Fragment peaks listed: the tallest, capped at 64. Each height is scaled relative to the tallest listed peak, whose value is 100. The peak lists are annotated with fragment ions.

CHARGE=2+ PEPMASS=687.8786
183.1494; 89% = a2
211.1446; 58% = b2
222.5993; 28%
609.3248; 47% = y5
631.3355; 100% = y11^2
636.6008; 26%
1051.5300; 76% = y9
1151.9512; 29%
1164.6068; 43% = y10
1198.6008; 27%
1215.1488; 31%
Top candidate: LPIDEVVGYIEK - fairly high, 90%
PTMs: none; Theoretical neutral mass: 1373.7442 Da; Explained intensity: 75%; Protein match: Glycine--tRNA ligase (glyQS, A0A4P9CCK3); Position in protein: 446-457

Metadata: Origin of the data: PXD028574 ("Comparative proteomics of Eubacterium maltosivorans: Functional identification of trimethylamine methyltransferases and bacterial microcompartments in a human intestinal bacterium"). Material from Eubacterium maltosivorans was analysed. The digestion used trypsin. The measurements used Orbitrap Exploris 480 as the mass spectrometer and HCD for fragmentation.